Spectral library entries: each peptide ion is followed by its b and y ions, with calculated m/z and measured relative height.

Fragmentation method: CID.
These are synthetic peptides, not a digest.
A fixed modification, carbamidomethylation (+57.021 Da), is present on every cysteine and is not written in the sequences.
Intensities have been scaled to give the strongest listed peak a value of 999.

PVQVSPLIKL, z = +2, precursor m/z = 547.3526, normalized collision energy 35
197.13	180	b2
260.20	280	y2
325.19	350	b3
373.28	60	y3
424.26	210	b4
449.29	80	y8(2+)
481.81	100	b9(2+)
486.36	20	y4
498.83	60	y9(2+)
511.29	200	b5
583.42	250	y5
608.34	10	b6
670.45	470	y6
721.42	150	b7
769.52	509	y7
834.51	719	b8
897.58	999	y8
962.60	40	b9
996.65	60	y9

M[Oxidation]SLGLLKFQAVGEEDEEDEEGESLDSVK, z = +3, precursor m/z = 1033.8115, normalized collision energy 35
333.21	81	y3
348.16	40	b3
380.23	30	b7(2+)
389.20	40	y7(2+)
405.18	50	b4
417.71	40	y8(2+)
448.24	172	y4
453.76	71	b8(2+)
482.24	30	y9(2+)
518.26	131	b5
546.76	30	y10(2+)
553.31	91	b10(2+)
561.32	61	y5
602.84	71	b11(2+)
604.27	50	y11(2+)
631.35	202	b6
648.36	706	y6
668.79	40	y12(2+)
695.87	81	b13(2+)
733.31	61	y13(2+)
759.44	222	b7
760.39	232	b14(2+)
777.40	404	y7
817.91	282	b15(2+)
834.42	999	y8
855.35	172	y15(2+)
882.43	293	b16(2+)
906.51	232	b8
919.87	212	y16(2+)
946.95	323	b17(2+)
948.38	787	y17(2+)
963.46	939	y9
997.91	515	y18(2+)
1004.46	848	b18(2+)
1068.99	252	b19(2+)
1092.51	373	y10
1097.46	151	y20(2+)
1105.61	404	b10
1133.51	172	b20(2+)
1162.02	222	b21(2+)
1171.00	182	y21(2+)
1204.68	706	b11
1207.53	686	y11
1226.54	726	b22(2+)
1235.04	172	y22(2+)
1261.70	212	b12
1291.59	303	y23(2+)
1326.60	272	b24(2+)
1336.58	363	y12
1348.13	131	y24(2+)
1376.64	212	y25(2+)
1384.11	91	b25(2+)
1390.74	161	b13
1427.63	192	b26(2+)
1433.18	182	y26(2+)
1465.62	141	y13
1476.70	91	y27(2+)
1519.78	71	b14
1580.64	182	y14
1634.81	30	b15
1709.69	91	y15
1763.85	30	b16
1892.89	30	b17
1895.75	121	y17

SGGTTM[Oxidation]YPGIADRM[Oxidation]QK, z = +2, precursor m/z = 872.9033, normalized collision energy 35
404.18	10	b5
422.21	20	y3
516.27	80	y9(2+)
551.21	20	b6
578.31	470	y4
597.80	20	y10(2+)
662.30	20	b13(2+)
671.32	100	y11(2+)
693.33	140	y5
714.28	110	b7
721.84	120	y12(2+)
735.82	20	b14(2+)
764.37	290	y6
772.37	70	y13(2+)
799.85	260	b15(2+)
800.88	280	y14(2+)
811.33	60	b8
829.39	50	y15(2+)
934.48	70	y8
981.43	80	b10
1031.53	999	y9
1052.47	60	b11
1167.50	250	b12
1194.59	250	y10
1323.60	40	b13
1341.63	40	y11
1470.64	20	b14

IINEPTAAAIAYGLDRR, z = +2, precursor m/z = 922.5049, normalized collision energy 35
331.22	310	y2
341.22	60	b3
470.26	30	b4
553.31	20	y10(2+)
567.31	30	b5
588.83	30	y11(2+)
616.35	20	y5
639.35	20	y12(2+)
687.88	999	y13(2+)
739.40	20	b7
752.40	70	y14(2+)
779.42	40	y6
809.42	160	y15(2+)
810.44	60	b8
835.45	20	b16(2+)
850.45	40	y7
865.96	60	y16(2+)
881.47	60	b9
963.54	30	y8
994.56	50	b10
1034.57	30	y9
1065.59	30	b11
1105.61	20	y10
1176.65	10	y11
1228.66	30	b12
1285.68	10	b13
1374.75	40	y13
1398.76	10	b14
1513.79	70	b15
1669.89	50	b16

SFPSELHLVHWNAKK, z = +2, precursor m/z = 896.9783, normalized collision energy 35
332.16	30	b3
346.24	60	y3
399.69	30	b7(2+)
441.75	20	y7(2+)
456.23	20	b8(2+)
460.29	50	y4
498.29	30	y8(2+)
548.24	20	b5
566.82	20	y9(2+)
574.30	40	b10(2+)
623.36	60	y10(2+)
646.37	200	y5
661.32	80	b6
667.34	50	b11(2+)
687.89	60	y11(2+)
724.36	120	b12(2+)
731.40	70	y12(2+)
759.88	140	b13(2+)
779.93	999	y13(2+)
783.43	350	y6
798.38	110	b7
823.93	340	b14(2+)
853.46	160	y14(2+)
882.49	380	y7
911.46	140	b8
995.58	210	y8
1010.53	310	b9
1132.64	300	y9
1147.59	190	b10
1245.72	100	y10
1333.67	110	b11
1374.76	20	y11
1447.71	70	b12
1461.80	30	y12
1518.75	60	b13
1558.85	40	y13
1646.84	30	b14

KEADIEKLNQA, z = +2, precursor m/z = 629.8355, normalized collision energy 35
258.14	119	b2
329.18	75	b3
343.67	45	b6(2+)
351.69	104	y6(2+)
407.72	30	b7(2+)
444.21	999	b4
445.24	298	y4
464.26	104	b8(2+)
465.75	30	y8(2+)
501.27	60	y9(2+)
521.28	89	b9(2+)
557.29	60	b5
565.79	75	y10(2+)
573.34	626	y5
585.31	75	b10(2+)
686.34	164	b6
702.38	45	y6
814.43	790	b7
815.46	895	y7
930.49	119	y8
1001.53	507	y9
1130.57	477	y10

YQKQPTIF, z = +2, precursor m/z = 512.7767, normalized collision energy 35
166.09	70	y1
274.64	130	b4(2+)
279.17	110	y2
292.13	440	b2
373.70	70	b6(2+)
420.22	40	b3
430.24	659	b7(2+)
431.25	50	y7(2+)
477.27	230	y4
548.28	250	b4
605.33	60	y5
645.34	10	b5
733.42	999	y6
746.38	150	b6
859.47	180	b7
861.48	30	y7

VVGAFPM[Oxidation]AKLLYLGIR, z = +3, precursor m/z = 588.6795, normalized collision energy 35
199.14	30	b2
345.22	10	y3
458.31	20	y4
459.25	10	b9(2+)
474.27	30	b5
515.79	10	b10(2+)
523.84	10	y9(2+)
571.32	30	b6
572.33	30	b11(2+)
621.37	20	y5
645.88	50	y11(2+)
710.41	30	b13(2+)
719.42	70	y12(2+)
754.94	30	y13(2+)
783.45	999	y14(2+)
832.98	40	y15(2+)

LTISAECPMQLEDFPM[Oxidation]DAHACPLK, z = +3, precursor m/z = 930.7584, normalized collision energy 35
357.25	20	y3
415.26	20	b4
486.29	20	b5
517.28	20	y4
578.27	70	y10(2+)
588.32	30	y5
615.33	30	b6
651.80	70	y11(2+)
709.32	30	y12(2+)
725.38	30	y6
773.84	70	y13(2+)
775.37	60	b7
796.41	50	y7
830.38	80	y14(2+)
872.42	10	b8
894.41	80	y15(2+)
911.44	40	y8
959.93	20	y16(2+)
1003.46	20	b9
1008.45	989	y17(2+)
1058.48	10	y9
1088.47	999	y18(2+)
1101.98	30	b19(2+)
1131.52	20	b10
1137.50	20	b20(2+)
1152.99	829	y19(2+)
1155.53	100	y10
1188.51	519	y20(2+)
1217.51	30	b21(2+)
1232.03	839	y21(2+)
1244.60	10	b11
1288.57	210	y22(2+)
1302.60	60	y11
1322.58	20	b23(2+)
1417.62	20	y12
1488.67	20	b13